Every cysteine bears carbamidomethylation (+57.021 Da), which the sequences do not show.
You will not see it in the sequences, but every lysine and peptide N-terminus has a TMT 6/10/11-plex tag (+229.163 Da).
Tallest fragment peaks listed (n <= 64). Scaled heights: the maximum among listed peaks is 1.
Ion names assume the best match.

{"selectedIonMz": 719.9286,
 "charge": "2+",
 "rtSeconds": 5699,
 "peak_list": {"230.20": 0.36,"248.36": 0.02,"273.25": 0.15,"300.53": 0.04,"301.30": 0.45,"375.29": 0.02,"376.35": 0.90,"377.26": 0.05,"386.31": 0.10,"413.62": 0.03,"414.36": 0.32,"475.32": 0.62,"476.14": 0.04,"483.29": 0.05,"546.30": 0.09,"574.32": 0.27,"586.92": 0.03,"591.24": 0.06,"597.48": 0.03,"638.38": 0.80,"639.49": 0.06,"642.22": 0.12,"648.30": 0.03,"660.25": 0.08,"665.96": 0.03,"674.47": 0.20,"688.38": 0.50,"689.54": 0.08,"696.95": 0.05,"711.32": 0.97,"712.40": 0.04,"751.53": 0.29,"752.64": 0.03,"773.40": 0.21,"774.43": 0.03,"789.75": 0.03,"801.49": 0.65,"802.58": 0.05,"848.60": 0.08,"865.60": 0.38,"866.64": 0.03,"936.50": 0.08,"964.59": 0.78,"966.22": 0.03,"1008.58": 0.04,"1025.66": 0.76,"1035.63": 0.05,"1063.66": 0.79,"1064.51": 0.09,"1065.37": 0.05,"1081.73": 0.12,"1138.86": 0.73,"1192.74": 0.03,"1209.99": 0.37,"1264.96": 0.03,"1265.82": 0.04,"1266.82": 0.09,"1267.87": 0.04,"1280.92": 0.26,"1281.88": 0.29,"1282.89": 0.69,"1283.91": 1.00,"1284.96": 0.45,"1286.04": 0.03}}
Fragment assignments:
| m/z | ion |
|---|---|
| 376.35 | y_1 +K |
| 475.32 | y_2 +V |
| 638.38 | y_3 +Y |
| 751.53 | y_4 +L |
| 865.60 | y_5 +N |
| 1025.66 | y_6 +C |
| 1138.86 | y_7 +L |
| 301.30 | b_1 +A |
| 414.36 | b_2 +L |
| 574.32 | b_3 +C |
| 688.38 | b_4 +N |
| 801.49 | b_5 +L |
| 964.59 | b_6 +Y |
| 1063.66 | b_7 +V |
| 848.60 | y_5-17 |
| 1008.58 | y_6-17 |
| 273.25 | a_1 |
| 386.31 | a_2 |
| 546.30 | a_3 |
| 936.50 | a_6 |
| 1035.63 | a_7 |
| 711.32 | p-18^2+ |
| 377.26 | y_1 iso1 |
| 476.14 | y_2 iso1 |
| 639.49 | y_3 iso1 |
| 689.54 | b_4 iso1 |
| 752.64 | y_4 iso1 |
| 802.58 | b_5 iso1 |
| 866.64 | y_5 iso1 |
| 1064.51 | b_7 iso1 |
Best candidate: ALCNLYVK - confident
Elemental formula: C60[13C]8H113N13[15N]2O16S | Monoisotopic mass: 1437.8420 Da | Precursor mass error: +0.5 ppm | From protein: Polyadenylate-binding protein (PAPYR_3454, A0ABQ8UML7) | Position in protein: 806-813

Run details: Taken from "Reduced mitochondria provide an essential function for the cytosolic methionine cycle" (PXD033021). Sampled organism(s): Paratrimastix pyriformis. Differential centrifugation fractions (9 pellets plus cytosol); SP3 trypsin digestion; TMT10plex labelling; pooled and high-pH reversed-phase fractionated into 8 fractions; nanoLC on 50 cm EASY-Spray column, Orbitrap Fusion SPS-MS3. Sample conditions: material: cells; tmt channels: differential centrifugation subcellular fractions (LOPIT). Proteins were digested with trypsin. The spectra come from Orbitrap Fusion, and fragmentation was by CID. Fragment masses are of low resolution, good to about 0.5 m/z.